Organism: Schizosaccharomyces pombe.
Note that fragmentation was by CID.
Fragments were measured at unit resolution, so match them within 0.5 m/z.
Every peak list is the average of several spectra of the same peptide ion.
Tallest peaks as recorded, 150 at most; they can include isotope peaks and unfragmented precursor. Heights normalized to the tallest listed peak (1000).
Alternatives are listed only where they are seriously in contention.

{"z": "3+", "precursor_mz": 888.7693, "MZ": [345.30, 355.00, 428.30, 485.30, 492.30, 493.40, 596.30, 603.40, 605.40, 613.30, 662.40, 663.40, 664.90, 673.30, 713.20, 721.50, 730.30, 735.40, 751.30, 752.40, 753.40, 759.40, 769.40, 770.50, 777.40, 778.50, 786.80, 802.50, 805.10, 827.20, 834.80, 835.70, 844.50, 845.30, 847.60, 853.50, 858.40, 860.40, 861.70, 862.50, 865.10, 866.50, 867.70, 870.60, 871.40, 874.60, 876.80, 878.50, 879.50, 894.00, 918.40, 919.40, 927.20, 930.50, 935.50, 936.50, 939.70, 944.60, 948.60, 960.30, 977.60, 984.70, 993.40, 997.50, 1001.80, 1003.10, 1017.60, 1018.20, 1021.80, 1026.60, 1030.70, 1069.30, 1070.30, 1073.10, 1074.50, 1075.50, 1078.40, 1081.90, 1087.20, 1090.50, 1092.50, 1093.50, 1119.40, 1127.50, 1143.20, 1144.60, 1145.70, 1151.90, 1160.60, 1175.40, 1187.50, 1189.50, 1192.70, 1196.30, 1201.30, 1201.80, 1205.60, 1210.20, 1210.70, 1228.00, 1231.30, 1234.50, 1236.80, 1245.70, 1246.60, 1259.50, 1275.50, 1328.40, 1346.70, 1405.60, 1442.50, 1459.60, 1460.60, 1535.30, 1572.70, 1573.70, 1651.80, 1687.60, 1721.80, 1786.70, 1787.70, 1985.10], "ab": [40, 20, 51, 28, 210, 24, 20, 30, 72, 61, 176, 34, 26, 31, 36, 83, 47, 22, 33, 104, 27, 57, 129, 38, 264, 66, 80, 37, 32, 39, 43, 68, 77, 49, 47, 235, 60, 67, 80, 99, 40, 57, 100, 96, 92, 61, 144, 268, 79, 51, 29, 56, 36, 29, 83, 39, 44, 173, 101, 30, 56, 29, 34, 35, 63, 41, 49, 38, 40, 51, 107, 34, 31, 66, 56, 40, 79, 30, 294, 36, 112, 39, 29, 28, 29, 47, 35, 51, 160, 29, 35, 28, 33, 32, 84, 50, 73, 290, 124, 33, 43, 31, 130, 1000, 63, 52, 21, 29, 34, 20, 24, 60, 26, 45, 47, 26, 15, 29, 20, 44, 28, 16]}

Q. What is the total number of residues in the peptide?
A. 24 residues.

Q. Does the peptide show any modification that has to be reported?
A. Yes. To be listed: oxidation on M21.

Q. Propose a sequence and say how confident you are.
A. {"IENQQGVNNFDSILDVTDGIM[Oxidation]VAR": "almost certain"}

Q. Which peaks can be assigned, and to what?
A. 345.30 = y(3) | 492.30 = y(4) | 605.40 = y(5) | 662.40 = y(6) | 777.40 = y(7) | 878.50 = y(8) | 977.60 = y(9) | 1092.50 = y(10) | 1205.60 = y(11) | 948.60 = y(17)^2+ | 1026.60 = y(19)^2+ | 485.30 = b(4) | 613.30 = b(5) | 769.40 = b(7) | 997.50 = b(9) | 1144.60 = b(10) | 1259.50 = b(11) | 1346.70 = b(12) | 1572.70 = b(14) | 844.50 = b(15)^2+ | 894.00 = b(16)^2+ | 944.60 = b(17)^2+ | 1030.70 = b(19)^2+ | 1087.20 = b(20)^2+ | 1160.60 = b(21)^2+ | 1210.20 = b(22)^2+ | 1245.70 = b(23)^2+ | 759.40 = y(7)-H2O | 1074.50 = y(10)-H2O | 596.30 = b(5)-NH3 | 1127.50 = b(10)-NH3 | 721.50 = b(13)-H2O^2+ | 935.50 = b(17)-H2O^2+ | 1201.30 = b(22)-H2O^2+ | 1236.80 = b(23)-H2O^2+ | 493.40 = y(4) isotope | 663.40 = y(6) isotope | 770.50 = b(7) isotope | 778.50 = y(7) isotope | 879.50 = y(8) isotope | 1093.50 = y(10) isotope | 1145.70 = b(10) isotope | 1573.70 = b(14) isotope

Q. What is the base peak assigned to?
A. What appears at m/z 1245.70 is b(23)^2+, namely the first 23 residues (IENQQGVNNFDSILDVTDGIMVA), charge 2+.

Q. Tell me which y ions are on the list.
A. y3, y4, y5, y6, y7, y8, y9, y10, y11, y17 and y19.

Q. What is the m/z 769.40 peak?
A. The peak at m/z 769.40 is assigned to b(7), which represents the first 7 residues (IENQQGV), charge 1+.

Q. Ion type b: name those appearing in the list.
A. b4, b5, b7, b9, b10, b11, b12, b14, b15, b16, b17, b19, b20, b21, b22 and b23.